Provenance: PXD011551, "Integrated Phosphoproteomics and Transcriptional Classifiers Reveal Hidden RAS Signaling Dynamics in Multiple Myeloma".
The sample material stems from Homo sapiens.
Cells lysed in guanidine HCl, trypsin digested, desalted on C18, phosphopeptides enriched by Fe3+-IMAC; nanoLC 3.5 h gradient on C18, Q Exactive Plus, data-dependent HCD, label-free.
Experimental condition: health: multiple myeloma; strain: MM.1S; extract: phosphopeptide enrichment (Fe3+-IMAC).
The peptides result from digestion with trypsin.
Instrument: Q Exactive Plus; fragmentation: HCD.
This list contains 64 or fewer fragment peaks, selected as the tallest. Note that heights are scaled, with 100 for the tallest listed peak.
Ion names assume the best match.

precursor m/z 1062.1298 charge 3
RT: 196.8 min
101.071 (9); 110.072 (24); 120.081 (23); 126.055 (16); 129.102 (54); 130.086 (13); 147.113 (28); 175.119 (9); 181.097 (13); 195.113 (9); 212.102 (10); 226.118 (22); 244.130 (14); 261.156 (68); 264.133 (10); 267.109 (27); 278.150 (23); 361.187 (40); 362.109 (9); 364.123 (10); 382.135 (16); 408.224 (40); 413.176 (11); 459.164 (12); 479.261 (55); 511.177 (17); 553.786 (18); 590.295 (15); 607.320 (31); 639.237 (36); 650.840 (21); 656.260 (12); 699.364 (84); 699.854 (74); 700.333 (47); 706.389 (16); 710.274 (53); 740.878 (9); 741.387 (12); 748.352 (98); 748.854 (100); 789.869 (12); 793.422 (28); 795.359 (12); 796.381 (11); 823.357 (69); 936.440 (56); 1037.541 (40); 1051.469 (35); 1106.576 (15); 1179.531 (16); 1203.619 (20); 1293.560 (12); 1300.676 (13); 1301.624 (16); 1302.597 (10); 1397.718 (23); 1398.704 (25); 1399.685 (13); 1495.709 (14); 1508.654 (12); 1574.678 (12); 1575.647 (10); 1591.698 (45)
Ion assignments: 147.113 [y1], 261.156 [y2], 408.224 [y3], 479.261 [y4], 607.320 [y5], 706.389 [y6], 793.422 [y7], 1037.541 [y9], 1495.709 [y13], 748.352 [y13++], 267.109 [b2], 382.135 [b3], 511.177 [b4], 639.237 [b5], 710.274 [b6], 823.357 [b7], 936.440 [b8], 1051.469 [b9], 1179.531 [b10], 1293.560 [b11], 1508.654 [b13], 129.102 [y1-H2O], 130.086 [y1-NH3], 244.130 [y2-NH3], 590.295 [y5-NH3], 553.786 [y10-H3PO4++], 1203.619 [y11-H3PO4], 1300.676 [y12-H3PO4], 650.840 [y12-H3PO4++], 1397.718 [y13-H3PO4], 699.364 [y13-H3PO4++], 789.869 [y14-H3PO4++], 364.123 [b3-H2O], 1591.698 [b14-H3PO4], 795.359 [a7], 195.113 [int. PP], 362.109 [int. PPS[+79.9663]], 459.164 [int. PPPS[+79.9663]], 101.071 [immonium Q], 110.072 [immonium H], 120.081 [immonium F], 748.854 [y13++ iso1]
Best match: HEDEQALLDQNSQT[+79.9663]PPPS[+79.9663]PFSVQAFNK
Assignment confidence: toss-up
Close rivals: HEDEQALLDQNS[+79.9663]QTPPPS[+79.9663]PFSVQAFNK (toss-up)
Localization is not certain.
Protein's organism: Homo sapiens
Measured neutral mass: 3183.368 Da